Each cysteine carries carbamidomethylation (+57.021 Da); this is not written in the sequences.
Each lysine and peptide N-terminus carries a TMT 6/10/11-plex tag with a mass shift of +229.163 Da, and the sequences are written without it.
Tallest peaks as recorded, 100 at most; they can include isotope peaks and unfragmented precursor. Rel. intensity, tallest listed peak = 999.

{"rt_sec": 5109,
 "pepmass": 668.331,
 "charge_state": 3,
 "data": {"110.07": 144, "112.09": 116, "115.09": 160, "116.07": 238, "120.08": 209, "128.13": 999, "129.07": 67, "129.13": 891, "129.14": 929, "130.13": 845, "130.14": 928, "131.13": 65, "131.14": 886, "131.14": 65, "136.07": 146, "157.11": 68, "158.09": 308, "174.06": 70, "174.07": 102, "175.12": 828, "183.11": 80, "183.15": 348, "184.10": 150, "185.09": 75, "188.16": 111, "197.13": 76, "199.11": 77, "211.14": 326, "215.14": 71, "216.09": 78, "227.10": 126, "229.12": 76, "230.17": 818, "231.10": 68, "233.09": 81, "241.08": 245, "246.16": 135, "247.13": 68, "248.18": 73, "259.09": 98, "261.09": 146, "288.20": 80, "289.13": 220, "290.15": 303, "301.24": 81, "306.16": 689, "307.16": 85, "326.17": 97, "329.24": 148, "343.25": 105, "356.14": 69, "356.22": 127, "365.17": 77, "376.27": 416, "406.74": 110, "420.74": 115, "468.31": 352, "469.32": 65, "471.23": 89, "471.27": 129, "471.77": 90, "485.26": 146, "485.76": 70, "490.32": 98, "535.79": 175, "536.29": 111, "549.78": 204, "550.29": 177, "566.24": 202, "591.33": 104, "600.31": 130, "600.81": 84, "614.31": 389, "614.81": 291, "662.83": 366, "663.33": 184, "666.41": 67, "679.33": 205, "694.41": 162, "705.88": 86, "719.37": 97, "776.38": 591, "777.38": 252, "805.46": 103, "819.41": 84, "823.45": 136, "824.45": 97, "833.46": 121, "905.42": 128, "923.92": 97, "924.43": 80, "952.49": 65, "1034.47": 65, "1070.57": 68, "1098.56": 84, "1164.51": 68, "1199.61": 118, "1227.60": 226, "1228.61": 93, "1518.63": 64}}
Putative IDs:
#1 VRPEEEEEPLMEMR: 0.99
Mods: only the fixed ones
Theoretical neutral mass: 2001.9703 Da
Bond coverage: 11 of 13
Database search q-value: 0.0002
Neutral mass: 2001.971 Da
Residues the ladder does not order: P3-E4, M11-E12
Matched peaks: 175.12 [y1+]; 306.16 [y2+]; 566.24 [y4+]; 679.33 [y5+]; 776.38 [y6+]; 905.42 [y7+]; 1034.47 [y8+]; 1518.63 [y12+]; 329.24 [b1+]; 356.22 [b4++]; 420.74 [b5++]; 485.26 [b6++]; 1098.56 [b7+]; 549.78 [b7++]; 1227.60 [b8+]; 614.31 [b8++]; 662.83 [b9++]; 719.37 [b10++]; 157.11 [y1-H2O+]; 158.09 [y1-NH3+]; 289.13 [y2-NH3+]; 468.31 [b2-NH3+]; 694.41 [b4-NH3+]; 823.45 [b5-NH3+]; 952.49 [b6-NH3+]; 301.24 [a1+]; 1070.57 [a7+]; 1199.61 [a8+]; 183.15 [int PL-CO]; 199.11 [int PE-CO]; 211.14 [int PL]; 227.10 [int PE]; 231.10 [int EE-CO]; 233.09 [int ME-CO]; 241.08 [int EE-H2O]; 259.09 [int EE]; 261.09 [int ME]; 356.14 [int PEE]; 471.23 [int EPLM]; 112.09 [R-NH3 immonium]; 230.17 [cleaved tag]; 128.13 [reporter]; 129.13 [reporter]; 129.14 [reporter]; 130.13 [reporter]; 130.14 [reporter]; 131.13 [reporter]; 131.14 [reporter]; 131.14 [reporter]; 307.16 [y2+ M+1]; 469.32 [b2-NH3+ M+1]; 485.76 [b6++ M+1]; 550.29 [b7++ M+1]; 614.81 [b8++ M+1]; 663.33 [b9++ M+1]; 777.38 [y6+ M+1]; 824.45 [b5-NH3+ M+1]; 1228.61 [b8+ M+1]

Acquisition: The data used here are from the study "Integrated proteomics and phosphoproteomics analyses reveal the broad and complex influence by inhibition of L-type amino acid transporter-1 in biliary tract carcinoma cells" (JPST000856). Biological source: Homo sapiens. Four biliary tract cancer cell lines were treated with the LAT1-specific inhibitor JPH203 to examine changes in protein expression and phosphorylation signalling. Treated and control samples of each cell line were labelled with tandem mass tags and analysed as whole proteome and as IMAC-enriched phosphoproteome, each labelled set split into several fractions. The sample: strain: KKU-213; material: biliary tract cancer cells; extract: whole proteome. Digest: trypsin. Mass spectrometer used: Q Exactive.